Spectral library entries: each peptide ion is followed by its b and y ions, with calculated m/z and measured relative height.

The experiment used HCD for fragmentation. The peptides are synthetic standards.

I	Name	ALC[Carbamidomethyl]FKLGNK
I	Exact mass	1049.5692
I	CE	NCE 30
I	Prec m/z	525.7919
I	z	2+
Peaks
> 147.1128|0.13 "y1"
> 185.1284|0.32 "b2"
> 261.1557|0.10 "y2"
> 318.1772|0.12 "y3"
> 345.1591|0.23 "b3"
> 431.2613|0.20 "y4"
> 433.7313|0.97 "y7²⁺"
> 490.2733|0.34 "y8²⁺"
> 492.2275|0.02 "b4"
> 559.3562|0.21 "y5"
> 620.3225|0.01 "b5"
> 706.4246|0.49 "y6"
> 733.4066|0.05 "b6"
> 866.4553|1.00 "y7"
> 904.4709|0.04 "b8"
> 979.5394|0.02 "y8"

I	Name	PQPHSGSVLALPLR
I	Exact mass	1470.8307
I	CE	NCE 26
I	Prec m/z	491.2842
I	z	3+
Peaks
> 175.1190|0.06 "y1"
> 193.1315|0.06 "y3²⁺"
> 226.1186|0.16 "b2"
> 230.6188|0.02 "b4²⁺"
> 249.6736|0.05 "y4²⁺"
> 274.1348|0.02 "b5²⁺"
> 288.2030|0.01 "y2"
> 302.6455|0.06 "b6²⁺"
> 341.7342|0.04 "y6²⁺"
> 346.1616|0.27 "b7²⁺"
> 385.2558|0.70 "y3"
> 391.2683|0.01 "y7²⁺"
> 395.6957|0.36 "b8²⁺"
> 452.2378|0.30 "b9²⁺"
> 460.2303|0.05 "b4"
> 487.7563|0.26 "b10²⁺"
> 498.3398|0.45 "y4"
> 544.2984|0.03 "b11²⁺"
> 547.2623|0.04 "b5"
> 569.3770|1.00 "y5"
> 575.3406|0.04 "y11²⁺"
> 592.8248|0.01 "b12²⁺"
> 604.2838|0.02 "b6"
> 623.8669|0.17 "y12²⁺"
> 682.4610|0.51 "y6"
> 687.8962|0.01 "y13²⁺"
> 691.3158|0.11 "b7"
> 781.5294|0.05 "y7"
> 790.3842|0.27 "b8"
> 868.5615|0.02 "y8"
> 903.4683|0.07 "b9"
> 925.5829|0.03 "y9"
> 974.5054|0.11 "b10"
> 1012.6149|0.04 "y10"
> 1087.5895|0.01 "b11"

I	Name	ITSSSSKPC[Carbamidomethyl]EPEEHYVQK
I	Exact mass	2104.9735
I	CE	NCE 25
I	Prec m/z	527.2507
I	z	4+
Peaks
> 147.1128|0.02 "y1"
> 215.1390|0.19 "b2"
> 374.2398|0.01 "y3"
> 402.2060|0.01 "y6²⁺"
> 515.2452|0.11 "y12³⁺"
> 515.2536|0.11 "y8²⁺"
> 537.3031|0.01 "y4"
> 544.2559|0.01 "y13³⁺"
> 573.2665|0.05 "y14³⁺"
> 602.2772|0.11 "y15³⁺"
> 631.2879|1.00 "y16³⁺"
> 653.9633|0.02 "b17³⁺"
> 664.9705|0.45 "y17³⁺"
> 708.3167|0.05 "y11²⁺"
> 815.8801|0.02 "y13²⁺"
> 859.3961|0.04 "y14²⁺"
> 902.9122|0.06 "y15²⁺"
> 946.4282|0.01 "y16²⁺"
> 1029.5000|0.01 "y8"

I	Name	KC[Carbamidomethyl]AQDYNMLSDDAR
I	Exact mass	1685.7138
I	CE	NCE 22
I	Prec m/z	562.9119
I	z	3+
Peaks
> 175.1190|0.01 "y1"
> 246.1561|0.07 "y2"
> 282.1246|0.02 "y5²⁺"
> 302.1314|0.01 "b5²⁺"
> 338.6667|0.05 "y6²⁺"
> 360.1700|0.01 "b3"
> 361.1830|0.04 "y3"
> 383.6631|0.01 "b6²⁺"
> 404.1869|0.03 "y7²⁺"
> 440.6845|0.09 "b7²⁺"
> 461.2084|0.01 "y8²⁺"
> 476.2100|0.08 "y4"
> 488.2286|0.02 "b4"
> 506.2048|0.14 "b8²⁺"
> 563.2420|1.00 "y5"
> 603.2555|0.09 "b5"
> 606.2628|0.01 "b10²⁺"
> 676.3260|0.32 "y6"
> 766.3188|0.06 "b6"
> 807.3665|0.08 "y7"
> 880.3618|0.20 "b7"
> 921.4095|0.04 "y8"
> 1011.4023|0.19 "b8"

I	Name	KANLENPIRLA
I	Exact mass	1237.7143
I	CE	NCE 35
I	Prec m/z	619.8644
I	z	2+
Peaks
> 200.1394|0.48 "b2"
> 203.1390|0.07 "y2"
> 285.1921|0.02 "y5²⁺"
> 314.1823|0.20 "b3"
> 335.6796|0.02 "b6²⁺"
> 342.2136|0.09 "y6²⁺"
> 359.2401|0.27 "y3"
> 384.2060|0.01 "b7²⁺"
> 406.7349|0.01 "y7²⁺"
> 427.2664|0.14 "b4"
> 472.3242|0.06 "y4"
> 518.7985|0.37 "b9²⁺"
> 520.2984|0.01 "y9²⁺"
> 556.3090|0.13 "b5"
> 569.3770|1.00 "y5"
> 575.3406|0.10 "b10²⁺"
> 670.3519|0.16 "b6"
> 683.4199|0.89 "y6"
> 767.4046|0.02 "b7"
> 812.4625|0.83 "y7"
> 880.4887|0.03 "b8"
> 925.5466|0.36 "y8"
> 1039.5895|0.73 "y9"
> 1110.6266|0.71 "y10"

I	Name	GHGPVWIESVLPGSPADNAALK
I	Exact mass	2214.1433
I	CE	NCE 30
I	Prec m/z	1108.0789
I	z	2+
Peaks
> 195.0876|0.18 "b2"
> 252.1091|0.14 "b3"
> 260.1969|0.08 "y2"
> 331.2340|0.07 "y3"
> 448.2303|0.18 "b5"
> 516.3140|0.18 "y5"
> 634.3096|0.30 "b6"
> 747.3937|0.23 "b7"
> 799.4308|0.29 "y8"
> 876.4363|0.22 "b8"
> 943.4843|0.20 "y10"
> 1040.5371|1.00 "y11"
> 1062.5367|0.26 "b10"
> 1153.6212|0.32 "y12"
> 1175.6207|0.44 "b11"
> 1468.7642|0.09 "y15"

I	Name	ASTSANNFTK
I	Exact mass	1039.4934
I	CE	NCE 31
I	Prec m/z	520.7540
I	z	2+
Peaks
> 147.1128|0.13 "y1"
> 159.0764|0.27 "b2"
> 248.1605|0.15 "y2"
> 260.1241|0.02 "b3"
> 347.1561|0.01 "b4"
> 347.6796|0.02 "y6²⁺"
> 391.1956|0.08 "y7²⁺"
> 395.2289|0.10 "y3"
> 441.7194|0.08 "y8²⁺"
> 485.2354|0.02 "y9²⁺"
> 509.2718|0.11 "y4"
> 623.3148|0.40 "y5"
> 694.3519|0.64 "y6"
> 781.3839|1.00 "y7"
> 882.4316|0.44 "y8"
> 969.4636|0.09 "y9"

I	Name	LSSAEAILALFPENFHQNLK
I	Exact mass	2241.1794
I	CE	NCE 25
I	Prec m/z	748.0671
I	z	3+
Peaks
> 147.1128|0.06 "y1"
> 201.1234|0.68 "b2"
> 260.1969|0.03 "y2"
> 288.1554|0.07 "b3"
> 374.2398|0.06 "y3"
> 450.7379|0.03 "y7²⁺"
> 488.2351|0.18 "b5"
> 502.2984|0.08 "y4"
> 559.2722|0.36 "b6"
> 563.7856|0.81 "y9²⁺"
> 637.3198|0.69 "y10²⁺"
> 672.3563|0.25 "b7"
> 693.8619|0.46 "y11²⁺"
> 729.3804|0.95 "y12²⁺"
> 785.4404|0.15 "b8"
> 785.9225|1.00 "y13²⁺"
> 786.4257|1.00 "y6"
> 842.4645|0.45 "y14²⁺"
> 856.4775|0.14 "b9"
> 877.9830|0.43 "y15²⁺"
> 900.4686|0.05 "y7"
> 942.5043|0.29 "y16²⁺"
> 969.5615|0.06 "b10"
> 978.0229|0.15 "y17²⁺"
> 1021.5389|0.45 "y18²⁺"
> 1029.5112|0.03 "y8"
> 1065.0549|0.25 "y19²⁺"
> 1126.5640|0.63 "y9"
> 1273.6324|0.22 "y10"
> 1386.7164|0.06 "y11"
> 1457.7535|0.05 "y12"
> 1570.8376|0.02 "y13"

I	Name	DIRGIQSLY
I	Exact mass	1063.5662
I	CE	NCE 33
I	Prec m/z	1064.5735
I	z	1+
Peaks
> 182.0812|0.02 "y1"
> 229.1183|0.03 "b2"
> 385.2194|0.13 "b3"
> 442.2408|0.02 "b4"
> 555.3250|0.03 "b5"
> 683.3835|0.03 "b6"
> 770.4155|0.04 "b7"
> 836.4625|0.03 "y7"
> 883.4996|0.08 "b8"
> 949.5466|1.00 "y8"

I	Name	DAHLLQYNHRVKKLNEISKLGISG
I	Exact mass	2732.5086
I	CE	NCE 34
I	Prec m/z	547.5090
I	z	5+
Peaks
> 163.0713|0.96 "y2"
> 187.0713|0.42 "b2"
> 219.1108|0.01 "b4²⁺"
> 324.1302|1.00 "b3"
> 333.1768|0.03 "y4"
> 339.6821|0.03 "b6²⁺"
> 437.2143|0.44 "b4"
> 446.2609|0.05 "y5"
> 550.2984|0.23 "b5"
> 565.8244|0.01 "y11²⁺"
> 572.9934|0.02 "b14³⁺"
> 574.3559|0.06 "y6"
> 593.6915|0.03 "y16³⁺"
> 611.0077|0.03 "b15³⁺"
> 624.8152|0.02 "b10²⁺"
> 631.7058|0.05 "y17³⁺"
> 654.0219|0.12 "b16³⁺"
> 661.3879|0.33 "y7"
> 678.3569|0.08 "b6"
> 686.0602|0.11 "y18³⁺"
> 691.7166|0.07 "b17³⁺"
> 720.7273|0.06 "b18³⁺"
> 728.7465|0.03 "y19³⁺"
> 763.4256|0.08 "b19³⁺"
> 774.4720|0.03 "y8"

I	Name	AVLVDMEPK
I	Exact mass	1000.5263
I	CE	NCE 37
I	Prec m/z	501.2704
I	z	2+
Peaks
> 147.1128|0.11 "y1"
> 171.1128|0.40 "b2"
> 244.1656|1.00 "y2"
> 284.1969|0.09 "b3"
> 373.2082|0.04 "y3"
> 504.2487|0.16 "y4"
> 619.2756|0.26 "y5"
> 718.3440|0.21 "y6"
> 831.4280|0.17 "y7"
> 930.4965|0.01 "y8"

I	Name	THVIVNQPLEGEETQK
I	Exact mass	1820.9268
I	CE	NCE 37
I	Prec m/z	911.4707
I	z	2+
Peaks
> 147.1128|0.04 "y1"
> 239.1139|1.00 "b2"
> 275.1714|0.03 "y2"
> 338.1823|0.93 "b3"
> 376.2191|0.08 "y3"
> 451.2664|0.20 "b4"
> 505.2617|0.04 "y4"
> 550.3348|0.06 "b5"
> 691.3257|0.19 "y6"
> 792.4174|0.07 "y14²⁺"
> 792.4363|0.07 "b7"
> 820.3683|0.09 "y7"
> 933.4524|0.03 "y8"
> 1030.5051|0.29 "y9"
> 1272.6067|0.07 "y11"
> 1371.6750|0.05 "y12"
> 1484.7592|0.05 "y13"

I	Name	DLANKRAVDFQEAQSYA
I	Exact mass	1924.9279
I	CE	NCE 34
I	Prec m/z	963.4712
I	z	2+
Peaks
> 229.1183|0.79 "b2"
> 253.1183|0.52 "y2"
> 300.1554|0.31 "b3"
> 340.1503|0.14 "y3"
> 414.1983|0.06 "b4"
> 434.7536|0.04 "b8²⁺"
> 468.2089|0.11 "y4"
> 492.2671|0.14 "b9²⁺"
> 565.8013|0.10 "b10²⁺"
> 629.8306|0.36 "b11²⁺"
> 694.3519|0.62 "b12²⁺"
> 698.3944|0.25 "b6"
> 729.8704|0.64 "b13²⁺"
> 769.4315|0.15 "b7"
> 793.8997|0.38 "b14²⁺"
> 837.4157|0.24 "b15²⁺"
> 868.4999|0.53 "b8"
> 983.5269|1.00 "b9"
> 1130.5953|0.25 "b10"
> 1258.6538|0.33 "b11"
> 1387.6964|0.25 "b12"
> 1458.7335|0.17 "b13"

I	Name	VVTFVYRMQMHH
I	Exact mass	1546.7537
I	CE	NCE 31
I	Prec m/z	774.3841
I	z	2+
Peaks
> 156.0768|1.00 "y1"
> 199.1441|0.21 "b2"
> 293.1357|0.15 "y2"
> 424.1761|0.07 "y3"
> 675.3157|0.14 "y10²⁺"
> 1002.4396|0.11 "y7"
> 1124.5922|0.07 "b9"
> 1255.6326|0.15 "b10"
> 1349.6241|0.15 "y10"
> 1392.6915|0.34 "b11"